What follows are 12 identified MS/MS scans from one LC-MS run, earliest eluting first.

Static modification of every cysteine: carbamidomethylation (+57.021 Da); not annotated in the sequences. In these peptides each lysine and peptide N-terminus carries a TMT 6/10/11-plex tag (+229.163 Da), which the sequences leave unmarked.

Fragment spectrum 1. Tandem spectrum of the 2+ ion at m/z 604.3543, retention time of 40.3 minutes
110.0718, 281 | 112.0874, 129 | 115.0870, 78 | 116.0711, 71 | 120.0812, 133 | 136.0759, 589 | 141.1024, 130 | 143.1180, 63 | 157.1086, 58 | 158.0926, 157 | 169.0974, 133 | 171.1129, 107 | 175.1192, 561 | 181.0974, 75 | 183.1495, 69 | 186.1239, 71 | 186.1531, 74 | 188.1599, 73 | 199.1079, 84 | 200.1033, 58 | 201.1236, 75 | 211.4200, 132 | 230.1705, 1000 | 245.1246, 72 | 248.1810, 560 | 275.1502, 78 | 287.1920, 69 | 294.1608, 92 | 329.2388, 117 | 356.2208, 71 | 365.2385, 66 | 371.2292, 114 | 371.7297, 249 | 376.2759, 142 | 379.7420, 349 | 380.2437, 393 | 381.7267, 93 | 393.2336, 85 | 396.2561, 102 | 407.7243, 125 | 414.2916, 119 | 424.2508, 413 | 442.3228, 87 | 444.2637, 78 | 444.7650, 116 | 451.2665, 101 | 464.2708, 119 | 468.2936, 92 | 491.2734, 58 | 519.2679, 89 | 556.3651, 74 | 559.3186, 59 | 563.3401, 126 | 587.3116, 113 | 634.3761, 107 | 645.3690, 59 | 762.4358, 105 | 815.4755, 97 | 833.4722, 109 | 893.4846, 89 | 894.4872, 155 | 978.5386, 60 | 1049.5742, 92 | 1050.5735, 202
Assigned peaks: 175.12 is y1; 645.37 is y6; 815.48 is y8; 393.23 is b1; 464.27 is b2; 563.34 is b3; 634.38 is b4; 762.44 is b5; 833.47 is b6; 157.11 is y1-H2O; 158.09 is y1-NH3; 245.12 is y2-NH3; 365.24 is a1; 112.09 is immonium R-NH3; 136.08 is immonium Y; 230.17 is whole tag
Matches:
- YAVAQALSR	high, 99%
Species: Synechococcus elongatus
Order not fixed by the main ion series: L7-S8

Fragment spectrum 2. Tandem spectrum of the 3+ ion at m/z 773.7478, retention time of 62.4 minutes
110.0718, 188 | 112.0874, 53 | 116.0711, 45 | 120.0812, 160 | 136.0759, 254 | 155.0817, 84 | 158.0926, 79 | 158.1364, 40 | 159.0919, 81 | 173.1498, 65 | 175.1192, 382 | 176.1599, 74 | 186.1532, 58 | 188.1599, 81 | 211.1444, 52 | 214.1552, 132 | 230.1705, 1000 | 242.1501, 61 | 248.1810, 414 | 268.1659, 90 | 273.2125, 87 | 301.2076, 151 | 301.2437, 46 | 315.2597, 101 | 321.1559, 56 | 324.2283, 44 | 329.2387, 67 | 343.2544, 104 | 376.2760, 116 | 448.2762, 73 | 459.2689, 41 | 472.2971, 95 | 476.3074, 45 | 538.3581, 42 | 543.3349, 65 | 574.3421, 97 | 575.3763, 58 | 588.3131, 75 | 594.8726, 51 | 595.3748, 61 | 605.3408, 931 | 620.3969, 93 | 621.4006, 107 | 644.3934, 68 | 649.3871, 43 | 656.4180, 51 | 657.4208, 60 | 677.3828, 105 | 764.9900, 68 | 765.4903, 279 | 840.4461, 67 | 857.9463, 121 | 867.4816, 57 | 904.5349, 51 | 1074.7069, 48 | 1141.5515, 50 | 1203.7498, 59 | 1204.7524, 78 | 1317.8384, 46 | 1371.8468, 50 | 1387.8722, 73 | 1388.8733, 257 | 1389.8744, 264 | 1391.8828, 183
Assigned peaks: 175.12 is y1; 605.34 is y5; 301.21 is b1; 448.28 is b2; 677.38 is b5; 840.45 is b6; 1141.55 is b8; 857.95 is b11^2; 158.09 is y1-NH3; 321.16 is y2-NH3; 588.31 is y5-NH3; 273.21 is a1; 649.39 is a5; 268.17 is int PGL; 574.34 is int DTK; 112.09 is immonium R-NH3; 120.08 is immonium F; 136.08 is immonium Y; 159.09 is immonium W; 230.17 is whole tag
Matches:
- AFTGAYWDTKDPGLYR	fairly high, 90%
Species: Synechococcus elongatus
Order not fixed by the main ion series: T3-A5, W7-D8, T9-D11, P12-Y15

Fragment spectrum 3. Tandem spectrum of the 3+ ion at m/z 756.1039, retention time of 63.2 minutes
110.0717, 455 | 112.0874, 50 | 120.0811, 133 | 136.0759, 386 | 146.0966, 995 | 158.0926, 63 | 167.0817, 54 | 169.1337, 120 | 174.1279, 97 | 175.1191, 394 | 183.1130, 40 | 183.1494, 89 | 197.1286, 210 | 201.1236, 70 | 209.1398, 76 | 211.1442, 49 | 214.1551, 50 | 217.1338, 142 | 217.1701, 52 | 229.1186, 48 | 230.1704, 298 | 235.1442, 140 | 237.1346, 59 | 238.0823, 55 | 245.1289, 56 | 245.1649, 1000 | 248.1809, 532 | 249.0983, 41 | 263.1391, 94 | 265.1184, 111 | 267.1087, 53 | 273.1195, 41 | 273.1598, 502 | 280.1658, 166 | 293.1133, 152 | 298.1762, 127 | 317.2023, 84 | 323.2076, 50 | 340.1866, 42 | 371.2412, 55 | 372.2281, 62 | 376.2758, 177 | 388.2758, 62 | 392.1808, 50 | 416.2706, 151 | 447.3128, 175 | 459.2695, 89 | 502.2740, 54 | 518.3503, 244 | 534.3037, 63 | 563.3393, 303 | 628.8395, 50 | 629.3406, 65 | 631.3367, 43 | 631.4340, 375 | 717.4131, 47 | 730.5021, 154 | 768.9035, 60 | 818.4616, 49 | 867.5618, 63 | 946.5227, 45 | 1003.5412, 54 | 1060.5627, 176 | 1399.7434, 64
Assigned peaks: 376.28 is y1; 447.31 is y2; 518.35 is y3; 631.43 is y4; 730.50 is y5; 867.56 is y6; 317.20 is b1; 416.27 is b2; 563.34 is b3; 717.41 is b5; 818.46 is b6; 946.52 is b7; 1003.54 is b8; 1060.56 is b9; 1399.74 is b12; 768.90 is b13^2; 388.28 is a2; 340.19 is int PLE; 110.07 is immonium H; 120.08 is immonium F; 230.17 is whole tag
Matches:
- SVFPGTQGGPLEHVIAAK	high, 99%
Species: Synechococcus elongatus
Order not fixed by the main ion series: P4-G5, P10-E12

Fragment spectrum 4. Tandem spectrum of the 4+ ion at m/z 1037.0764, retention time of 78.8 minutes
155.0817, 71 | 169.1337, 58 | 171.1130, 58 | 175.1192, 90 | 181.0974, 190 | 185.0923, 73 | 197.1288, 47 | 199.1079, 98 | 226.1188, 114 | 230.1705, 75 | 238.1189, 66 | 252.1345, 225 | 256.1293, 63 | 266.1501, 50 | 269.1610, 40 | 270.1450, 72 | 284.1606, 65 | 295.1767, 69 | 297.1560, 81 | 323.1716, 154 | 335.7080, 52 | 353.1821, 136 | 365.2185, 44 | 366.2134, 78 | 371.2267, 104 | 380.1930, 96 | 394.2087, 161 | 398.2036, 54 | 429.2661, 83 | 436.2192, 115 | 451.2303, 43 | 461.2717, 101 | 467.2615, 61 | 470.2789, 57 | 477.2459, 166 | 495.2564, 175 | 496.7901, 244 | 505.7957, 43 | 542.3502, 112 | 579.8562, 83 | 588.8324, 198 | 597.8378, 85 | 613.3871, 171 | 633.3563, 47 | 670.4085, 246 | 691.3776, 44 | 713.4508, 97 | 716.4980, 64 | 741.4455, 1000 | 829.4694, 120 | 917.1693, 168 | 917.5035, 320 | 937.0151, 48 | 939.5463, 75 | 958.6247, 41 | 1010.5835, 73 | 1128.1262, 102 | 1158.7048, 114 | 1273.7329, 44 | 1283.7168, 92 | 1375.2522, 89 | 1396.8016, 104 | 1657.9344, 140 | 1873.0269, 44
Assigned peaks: 175.12 is y1; 716.50 is y4; 958.62 is y6; 1158.70 is y8; 579.86 is y8^2; 1273.73 is y9; 1657.93 is y13; 829.47 is y13^2; 1873.03 is y15; 937.02 is y15^2; 1128.13 is y19^2; 1375.25 is y25^2; 917.17 is y25^3; 429.27 is b2; 542.35 is b3; 613.39 is b4; 670.41 is b5; 741.45 is b6; 939.55 is b8; 1010.58 is b9; 1283.72 is b12; 1396.80 is b13; 713.45 is a6; 155.08 is int PG; 169.13 is int PV-CO; 171.11 is int PT-CO; 181.10 is int PT-H2O; 185.09 is int PS; 197.13 is int PV; 199.11 is int PT; 226.12 is int QP; 252.13 is int PPG; 266.15 is int PVS-H2O; 270.15 is int APT; 284.16 is int PVS; 297.16 is int AGAP; 323.17 is int PPGA; 365.22 is int LPPG; 394.21 is int PPGAA; 398.20 is int PGAAT; 495.26 is int PPGAAT; 230.17 is whole tag; 917.50 is y25^3 isotope
Matches:
- AQLAGAPTATTALPPGAATPVSVSQPSTVDAELEALKR	fairly high, 90%
Species: Synechococcus elongatus
Order not fixed by the main ion series: A1-Q2, P7-T8, T10-A12, P14-T19, P20-V23, S24-Q25, P26-V29, A31-E32, L33-E34, A35-K37

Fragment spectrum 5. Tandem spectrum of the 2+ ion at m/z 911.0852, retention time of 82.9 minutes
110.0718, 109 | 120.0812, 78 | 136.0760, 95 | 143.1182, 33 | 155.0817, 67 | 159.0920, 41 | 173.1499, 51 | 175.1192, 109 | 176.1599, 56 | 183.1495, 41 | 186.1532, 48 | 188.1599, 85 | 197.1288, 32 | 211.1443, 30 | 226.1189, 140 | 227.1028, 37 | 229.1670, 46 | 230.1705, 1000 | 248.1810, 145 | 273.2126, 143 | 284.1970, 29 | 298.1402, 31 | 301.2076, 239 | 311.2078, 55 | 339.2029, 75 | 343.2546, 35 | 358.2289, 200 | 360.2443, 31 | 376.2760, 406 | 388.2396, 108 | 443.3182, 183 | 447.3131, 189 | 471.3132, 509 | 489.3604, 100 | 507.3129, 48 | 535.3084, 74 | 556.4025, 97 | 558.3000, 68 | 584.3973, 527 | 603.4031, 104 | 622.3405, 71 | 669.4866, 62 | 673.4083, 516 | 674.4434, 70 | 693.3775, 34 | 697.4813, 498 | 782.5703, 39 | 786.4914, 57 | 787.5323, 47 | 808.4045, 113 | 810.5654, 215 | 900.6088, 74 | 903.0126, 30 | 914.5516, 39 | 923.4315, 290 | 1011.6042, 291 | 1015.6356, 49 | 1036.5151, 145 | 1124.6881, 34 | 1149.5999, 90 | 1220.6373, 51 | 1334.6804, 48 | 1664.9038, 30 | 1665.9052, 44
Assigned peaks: 376.28 is y1; 447.31 is y2; 673.41 is y4; 786.49 is y5; 914.55 is y7; 1011.60 is y8; 1124.69 is y9; 301.21 is b1; 358.23 is b2; 471.31 is b3; 584.40 is b4; 697.48 is b5; 810.57 is b6; 273.21 is a1; 443.32 is a3; 556.40 is a4; 669.49 is a5; 782.57 is a6; 155.08 is int PG; 183.15 is int LP-CO; 211.14 is int LP; 226.12 is int PGA; 227.10 is int PE; 284.20 is int GLI; 298.14 is int PEA; 339.20 is int LPGA; 230.17 is whole tag
Matches:
- AGLILLPGALPEAK	high, 99%
Species: Synechococcus elongatus
Order not fixed by the main ion series: G8-A9, P11-E12
Likely co-fragmented peptide: ASFSADDLLANLK (2+), giving 388.24 is b2; 489.36 is y2; 535.31 is b3; 603.40 is y3; 622.34 is b4; 674.44 is y4; 693.38 is b5; 808.40 is b6; 900.61 is y6; 923.43 is b7; 1015.64 is y7; 1036.52 is b8; 1149.60 is b9; 1220.64 is b10; 1334.68 is b11

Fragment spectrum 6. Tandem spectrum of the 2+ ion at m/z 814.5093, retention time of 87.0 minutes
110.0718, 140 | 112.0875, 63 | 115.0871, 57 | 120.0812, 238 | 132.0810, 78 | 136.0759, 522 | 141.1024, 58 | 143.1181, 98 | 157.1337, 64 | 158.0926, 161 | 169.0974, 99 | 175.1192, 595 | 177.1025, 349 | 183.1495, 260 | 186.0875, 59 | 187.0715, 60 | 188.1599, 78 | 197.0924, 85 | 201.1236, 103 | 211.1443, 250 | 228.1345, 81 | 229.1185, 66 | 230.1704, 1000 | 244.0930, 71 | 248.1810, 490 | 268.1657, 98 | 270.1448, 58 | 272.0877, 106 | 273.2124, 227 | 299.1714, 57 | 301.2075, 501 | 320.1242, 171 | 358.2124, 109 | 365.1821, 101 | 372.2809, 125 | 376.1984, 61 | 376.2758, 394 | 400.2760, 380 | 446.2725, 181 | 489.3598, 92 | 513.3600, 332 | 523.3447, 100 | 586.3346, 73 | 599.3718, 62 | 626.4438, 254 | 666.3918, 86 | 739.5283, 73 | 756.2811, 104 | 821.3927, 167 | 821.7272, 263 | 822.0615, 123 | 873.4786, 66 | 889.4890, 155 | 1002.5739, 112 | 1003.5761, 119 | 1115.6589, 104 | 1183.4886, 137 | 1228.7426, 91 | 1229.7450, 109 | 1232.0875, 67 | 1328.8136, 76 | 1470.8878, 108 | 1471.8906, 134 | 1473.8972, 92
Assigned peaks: 175.12 is y1; 889.49 is y9; 1002.57 is y10; 1115.66 is y11; 1228.74 is y12; 301.21 is b1; 400.28 is b2; 513.36 is b3; 626.44 is b4; 739.53 is b5; 158.09 is y1-NH3; 376.20 is y3-NH3; 586.33 is y5-NH3; 273.21 is a1; 372.28 is a2; 358.21 is int PLF; 112.09 is immonium R-NH3; 120.08 is immonium F; 230.17 is whole tag; 1003.58 is y10 isotope; 1229.75 is y12 isotope
Matches:
- AVLLIGSAAPLFAR	fairly high, 90%
Species: Synechococcus elongatus
Order not fixed by the main ion series: G6-A13

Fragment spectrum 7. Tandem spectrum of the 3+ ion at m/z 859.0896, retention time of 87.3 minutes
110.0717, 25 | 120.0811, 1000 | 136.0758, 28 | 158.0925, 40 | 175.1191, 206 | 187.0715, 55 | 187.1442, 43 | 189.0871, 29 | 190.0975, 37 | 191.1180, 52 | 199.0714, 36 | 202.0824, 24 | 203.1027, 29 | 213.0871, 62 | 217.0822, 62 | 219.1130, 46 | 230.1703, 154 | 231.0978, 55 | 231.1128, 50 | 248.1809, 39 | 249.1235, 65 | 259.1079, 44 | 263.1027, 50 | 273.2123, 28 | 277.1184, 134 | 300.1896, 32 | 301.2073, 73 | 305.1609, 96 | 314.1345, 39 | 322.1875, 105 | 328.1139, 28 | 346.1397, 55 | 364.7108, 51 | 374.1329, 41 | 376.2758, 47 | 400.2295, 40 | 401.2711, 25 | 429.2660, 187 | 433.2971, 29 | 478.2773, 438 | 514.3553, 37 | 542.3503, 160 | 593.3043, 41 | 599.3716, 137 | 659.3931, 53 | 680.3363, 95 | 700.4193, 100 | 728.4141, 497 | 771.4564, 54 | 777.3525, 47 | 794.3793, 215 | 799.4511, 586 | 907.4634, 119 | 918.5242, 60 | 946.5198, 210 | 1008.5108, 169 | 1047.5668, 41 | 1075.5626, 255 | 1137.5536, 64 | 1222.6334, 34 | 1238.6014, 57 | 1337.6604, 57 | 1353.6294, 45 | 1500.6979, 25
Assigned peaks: 175.12 is y1; 322.19 is y2; 478.28 is y4; 593.30 is y5; 680.34 is y6; 794.38 is y7; 907.46 is y8; 1008.51 is y9; 1137.55 is y10; 1238.60 is y11; 1353.63 is y12; 1500.70 is y13; 301.21 is b1; 429.27 is b2; 542.35 is b3; 599.37 is b4; 728.41 is b5; 799.45 is b6; 946.52 is b7; 1075.56 is b8; 1222.63 is b9; 1337.66 is b10; 158.09 is y1-NH3; 305.16 is y2-NH3; 777.35 is y7-NH3; 273.21 is a1; 401.27 is a2; 514.36 is a3; 700.42 is a5; 771.46 is a6; 918.52 is a7; 1047.57 is a8; 187.07 is int GE; 189.09 is int DT-CO; 191.12 is int AF-CO; 199.07 is int DT-H2O; 202.08 is int NS; 203.10 is int TE-CO; 213.09 is int TE-H2O; 217.08 is int DT; 219.11 is int AF; 231.10 is int TE; 249.12 is int FE-CO; 259.11 is int FE-H2O; 263.10 is int FD; 277.12 is int FE; 374.13 is int NSDG; 120.08 is immonium F; 230.17 is whole tag
Matches:
- AQLGEAFEFDTETLNSDGVFR	high, 99%
Species: Synechococcus elongatus
Order not fixed by the main ion series: G18-V19

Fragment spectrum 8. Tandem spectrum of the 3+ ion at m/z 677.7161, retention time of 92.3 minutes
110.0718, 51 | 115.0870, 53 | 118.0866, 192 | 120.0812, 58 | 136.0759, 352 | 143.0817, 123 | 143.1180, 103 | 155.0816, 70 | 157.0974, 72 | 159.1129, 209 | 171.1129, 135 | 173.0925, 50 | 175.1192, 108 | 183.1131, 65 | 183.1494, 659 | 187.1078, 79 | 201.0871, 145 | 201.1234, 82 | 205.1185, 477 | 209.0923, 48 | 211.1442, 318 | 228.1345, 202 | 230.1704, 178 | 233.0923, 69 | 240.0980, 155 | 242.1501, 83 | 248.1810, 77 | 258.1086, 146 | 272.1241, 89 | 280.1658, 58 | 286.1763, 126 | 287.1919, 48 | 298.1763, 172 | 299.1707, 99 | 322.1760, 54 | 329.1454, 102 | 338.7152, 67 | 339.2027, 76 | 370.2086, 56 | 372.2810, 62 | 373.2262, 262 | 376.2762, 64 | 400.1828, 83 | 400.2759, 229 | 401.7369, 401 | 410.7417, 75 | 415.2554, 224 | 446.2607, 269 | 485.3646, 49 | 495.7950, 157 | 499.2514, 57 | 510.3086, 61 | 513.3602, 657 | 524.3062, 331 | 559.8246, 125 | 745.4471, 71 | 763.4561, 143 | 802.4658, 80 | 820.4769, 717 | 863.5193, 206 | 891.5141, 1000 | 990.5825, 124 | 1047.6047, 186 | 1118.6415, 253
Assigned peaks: 118.09 is y1; 205.12 is y2; 415.26 is y4; 287.19 is b1; 400.28 is b2; 513.36 is b3; 763.46 is b5; 820.48 is b6; 891.51 is b7; 990.58 is b8; 1047.60 is b9; 1118.64 is b10; 187.11 is y2-H2O; 745.45 is b5-H2O; 802.47 is b6-H2O; 372.28 is a2; 485.36 is a3; 863.52 is a7; 115.09 is int AA-CO; 143.08 is int AA; 143.12 is int AV-CO; 157.10 is int VG; 171.11 is int AV; 173.09 is int AE-CO; 183.11 is int IS-H2O; 183.15 is int PI-CO; 201.09 is int AE; 201.12 is int IS; 211.14 is int PI; 228.13 is int GAV; 240.10 is int EQ-H2O; 242.15 is int AVA; 258.11 is int EQ; 272.12 is int AAE; 280.17 is int PIS-H2O; 298.18 is int PIS; 299.17 is int AVGA; 329.15 is int AEQ; 339.20 is int QPI; 400.18 is int AAEQ; 136.08 is immonium Y; 230.17 is whole tag
Matches:
- GLLYSGAVGAVAAEQPISV	high, 99%
Species: Synechococcus elongatus
Order not fixed by the main ion series: Y4-S5, V11-Q15, P16-I17

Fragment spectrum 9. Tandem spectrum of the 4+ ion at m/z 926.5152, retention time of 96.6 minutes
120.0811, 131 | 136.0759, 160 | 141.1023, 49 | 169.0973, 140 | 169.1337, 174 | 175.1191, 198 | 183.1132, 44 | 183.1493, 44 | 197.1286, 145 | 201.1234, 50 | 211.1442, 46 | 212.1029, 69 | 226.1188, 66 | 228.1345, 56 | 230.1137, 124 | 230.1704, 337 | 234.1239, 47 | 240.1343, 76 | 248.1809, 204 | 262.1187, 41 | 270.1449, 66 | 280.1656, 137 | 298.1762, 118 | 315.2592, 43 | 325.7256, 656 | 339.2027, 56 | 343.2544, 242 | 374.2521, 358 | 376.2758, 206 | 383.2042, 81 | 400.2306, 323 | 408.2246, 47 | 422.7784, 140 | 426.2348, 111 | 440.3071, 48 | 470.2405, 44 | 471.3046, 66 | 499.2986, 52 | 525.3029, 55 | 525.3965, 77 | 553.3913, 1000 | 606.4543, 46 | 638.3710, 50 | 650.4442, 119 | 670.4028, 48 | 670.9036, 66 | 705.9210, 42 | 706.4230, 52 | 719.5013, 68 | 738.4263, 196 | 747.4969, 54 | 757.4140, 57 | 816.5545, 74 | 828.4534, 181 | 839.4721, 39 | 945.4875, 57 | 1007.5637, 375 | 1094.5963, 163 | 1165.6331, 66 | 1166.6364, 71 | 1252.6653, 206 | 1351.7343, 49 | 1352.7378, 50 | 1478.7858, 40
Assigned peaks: 175.12 is y1; 400.23 is y3; 499.30 is y4; 738.43 is y7; 839.47 is y8; 1007.56 is y10; 1094.60 is y11; 1165.63 is y12; 1252.67 is y13; 1351.73 is y14; 343.25 is b1; 440.31 is b2; 553.39 is b3; 650.44 is b4; 747.50 is b5; 383.20 is y3-NH3; 315.26 is a1; 525.40 is a3; 719.50 is a5; 141.10 is int PA-CO; 169.10 is int PA; 169.13 is int PV-CO; 183.11 is int LS-H2O; 183.15 is int PL-CO; 197.13 is int PV; 201.12 is int LS; 211.14 is int PL; 212.10 is int TQ-H2O; 226.12 is int PQ; 228.13 is int QV; 230.11 is int TQ; 240.13 is int PAA; 270.14 is int PAT; 280.17 is int PVT-H2O; 298.18 is int PVT; 339.20 is int PAAV; 426.23 is int PVTQ; 470.24 is int PPFGA; 525.30 is int PVTQV; 120.08 is immonium F; 230.17 is whole tag; 1166.64 is y12 isotope; 1352.74 is y14 isotope
Matches:
- LPLPPPPPPFGAGGLSAMPVTQVSASPATPAAVPQR	fairly high, 90%
Species: Synechococcus elongatus
Order not fixed by the main ion series: P6-Q22, P27-A28, P30-A32, P34-Q35

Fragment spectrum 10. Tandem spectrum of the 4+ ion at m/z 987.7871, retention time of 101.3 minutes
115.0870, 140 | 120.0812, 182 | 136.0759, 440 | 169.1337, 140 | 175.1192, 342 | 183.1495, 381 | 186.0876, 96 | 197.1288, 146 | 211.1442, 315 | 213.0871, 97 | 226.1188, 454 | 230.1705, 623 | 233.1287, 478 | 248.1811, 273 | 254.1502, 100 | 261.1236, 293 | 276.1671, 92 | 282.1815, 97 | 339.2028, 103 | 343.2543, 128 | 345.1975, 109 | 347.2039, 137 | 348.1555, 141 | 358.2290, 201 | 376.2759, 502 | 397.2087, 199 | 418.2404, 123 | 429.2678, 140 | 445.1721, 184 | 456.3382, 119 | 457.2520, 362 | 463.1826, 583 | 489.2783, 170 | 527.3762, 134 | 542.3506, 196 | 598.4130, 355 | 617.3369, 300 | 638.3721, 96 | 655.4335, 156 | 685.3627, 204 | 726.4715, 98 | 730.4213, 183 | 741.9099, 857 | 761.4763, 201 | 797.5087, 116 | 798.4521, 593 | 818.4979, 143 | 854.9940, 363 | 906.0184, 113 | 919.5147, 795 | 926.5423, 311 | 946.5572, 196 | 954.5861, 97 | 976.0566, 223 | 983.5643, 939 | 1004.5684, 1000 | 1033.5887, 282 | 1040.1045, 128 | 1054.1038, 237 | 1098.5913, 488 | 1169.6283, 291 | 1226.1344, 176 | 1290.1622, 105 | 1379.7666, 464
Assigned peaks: 175.12 is y1; 276.17 is y2; 347.20 is y3; 418.24 is y4; 489.28 is y5; 617.34 is y6; 730.42 is y7; 926.54 is y9; 983.56 is y10; 1098.59 is y11; 1169.63 is y12; 1379.77 is y14; 358.23 is b1; 429.27 is b2; 542.35 is b3; 655.43 is b4; 726.47 is b5; 954.59 is b7; 741.91 is b12^2; 798.45 is b13^2; 854.99 is b14^2; 919.51 is b15^2; 976.06 is b16^2; 1004.57 is b17^2; 1054.10 is b18^2; 169.13 is int VP-CO; 183.15 is int PL-CO; 197.13 is int VP; 211.14 is int PL; 213.09 is int DP; 233.13 is int PY-CO; 254.15 is int GVP; 261.12 is int PY; 282.18 is int PLA; 348.16 is int PYS; 397.21 is int DPLA; 463.18 is int PYSD; 136.08 is immonium Y; 230.17 is whole tag
Matches:
- QALLALDREGADLIELGVPYSDPLADGPVIQAAATR	high, 99%
Species: Synechococcus elongatus
Order not fixed by the main ion series: L6-D7, R8-D12, P19-D22, P23-L24, P28-V29

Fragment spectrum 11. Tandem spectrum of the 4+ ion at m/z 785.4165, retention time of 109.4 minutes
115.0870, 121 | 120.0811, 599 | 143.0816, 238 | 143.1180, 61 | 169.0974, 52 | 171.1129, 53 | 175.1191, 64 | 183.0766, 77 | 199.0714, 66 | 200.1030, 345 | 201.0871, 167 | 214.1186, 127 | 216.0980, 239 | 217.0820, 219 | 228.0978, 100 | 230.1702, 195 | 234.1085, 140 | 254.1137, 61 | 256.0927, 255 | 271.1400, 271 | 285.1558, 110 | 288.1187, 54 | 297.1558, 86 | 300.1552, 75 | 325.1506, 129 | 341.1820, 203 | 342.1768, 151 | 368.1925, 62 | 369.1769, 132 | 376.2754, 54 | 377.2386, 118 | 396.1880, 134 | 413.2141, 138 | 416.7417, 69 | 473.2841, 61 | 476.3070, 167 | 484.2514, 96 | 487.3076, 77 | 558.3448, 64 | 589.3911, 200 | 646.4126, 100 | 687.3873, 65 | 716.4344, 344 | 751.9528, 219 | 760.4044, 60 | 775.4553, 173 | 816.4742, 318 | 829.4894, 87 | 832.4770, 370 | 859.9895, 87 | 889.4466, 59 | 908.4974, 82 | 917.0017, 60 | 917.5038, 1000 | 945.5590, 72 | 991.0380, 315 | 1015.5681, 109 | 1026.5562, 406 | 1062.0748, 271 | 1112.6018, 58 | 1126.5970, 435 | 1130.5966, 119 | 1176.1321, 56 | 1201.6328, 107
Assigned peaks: 234.11 is y2; 377.24 is b1; 476.31 is b2; 589.39 is b3; 646.41 is b4; 775.46 is b5; 832.48 is b6; 945.56 is b7; 716.43 is b9^2; 751.95 is b10^2; 816.47 is b11^2; 859.99 is b12^2; 917.50 is b13^2; 991.04 is b14^2; 1026.56 is b15^2; 1062.07 is b16^2; 1126.60 is b17^2; 1176.13 is b18^2; 216.10 is y2-H2O; 217.08 is y2-NH3; 288.12 is y3-NH3; 908.50 is b13-H2O^2; 115.09 is int AA-CO; 143.08 is int AA; 143.12 is int LG-CO; 171.11 is int LG; 183.08 is int AE-H2O; 200.10 is int AQ; 201.09 is int AE; 214.12 is int AAA; 271.14 is int AAQ; 285.16 is int AAAA; 300.16 is int LGE; 342.18 is int AAQA; 487.31 is int EK; 558.34 is int EKA; 687.39 is int EKAE; 120.08 is immonium F; 230.17 is whole tag
Matches:
- FVLGEGIEKAESDFAAEVAAQAAAAQS	high, 99%
Species: Synechococcus elongatus
Order not fixed by the main ion series: E8-K9, A19-A25, Q26-S27

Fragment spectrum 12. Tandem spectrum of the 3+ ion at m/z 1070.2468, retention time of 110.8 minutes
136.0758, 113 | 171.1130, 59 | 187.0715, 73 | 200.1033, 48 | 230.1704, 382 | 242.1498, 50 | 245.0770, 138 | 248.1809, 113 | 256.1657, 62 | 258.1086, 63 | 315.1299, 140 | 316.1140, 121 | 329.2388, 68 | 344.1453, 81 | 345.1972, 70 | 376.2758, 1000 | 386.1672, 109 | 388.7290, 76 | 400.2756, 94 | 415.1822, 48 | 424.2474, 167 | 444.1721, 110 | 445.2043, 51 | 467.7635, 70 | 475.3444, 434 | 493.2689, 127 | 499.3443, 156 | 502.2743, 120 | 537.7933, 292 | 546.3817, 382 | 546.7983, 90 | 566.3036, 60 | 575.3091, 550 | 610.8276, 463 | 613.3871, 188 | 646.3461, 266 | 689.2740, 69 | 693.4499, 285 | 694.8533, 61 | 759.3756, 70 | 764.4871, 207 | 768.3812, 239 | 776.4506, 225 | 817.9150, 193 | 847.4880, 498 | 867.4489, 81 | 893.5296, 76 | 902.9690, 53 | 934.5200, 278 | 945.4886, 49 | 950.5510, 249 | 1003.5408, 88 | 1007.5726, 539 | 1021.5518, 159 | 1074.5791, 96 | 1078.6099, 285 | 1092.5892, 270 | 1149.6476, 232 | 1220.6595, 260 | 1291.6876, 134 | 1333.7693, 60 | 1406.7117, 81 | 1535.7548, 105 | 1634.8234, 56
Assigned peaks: 376.28 is y1; 475.34 is y2; 546.38 is y3; 693.45 is y4; 764.49 is y5; 893.53 is y6; 950.55 is y7; 1007.57 is y8; 1078.61 is y9; 1149.65 is y10; 1333.77 is y12; 329.24 is b1; 400.28 is b2; 499.34 is b3; 613.39 is b4; 776.45 is b5; 847.49 is b6; 934.52 is b7; 1021.55 is b8; 1092.59 is b9; 1291.69 is b12; 1406.71 is b13; 1535.75 is b14; 1634.82 is b15; 1003.54 is b8-H2O; 1074.58 is b9-H2O; 171.11 is int AV; 187.07 is int AD; 200.10 is int AGA; 242.15 is int VAA; 245.08 is int DE; 256.17 is int AAI; 258.11 is int AAD; 315.13 is int GAAD; 316.11 is int ADE; 344.15 is int DEV; 415.18 is int ADEV; 136.08 is immonium Y; 230.17 is whole tag
Matches:
- VAVNYASSAGAADEVVAAIAAAGGEAFAVK	high, 99%
Species: Synechococcus elongatus
Order not fixed by the main ion series: G10-A12, V16-A18, I19-A20

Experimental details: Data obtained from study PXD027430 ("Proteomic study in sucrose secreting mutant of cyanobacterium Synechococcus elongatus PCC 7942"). Organism of origin: Synechococcus elongatus PCC 7942 = FACHB-805. Proteomic analysis of a Synechococcus elongatus PCC 7942 strain engineered for inducible sucrose secretion, to see how sucrose export changes the proteome. Samples were TMT-labelled and pooled, so the single run holds several conditions mixed together. Experimental condition: strain: PCC 7942. The protein sample was treated with trypsin for digestion. Spectra from Q Exactive HF.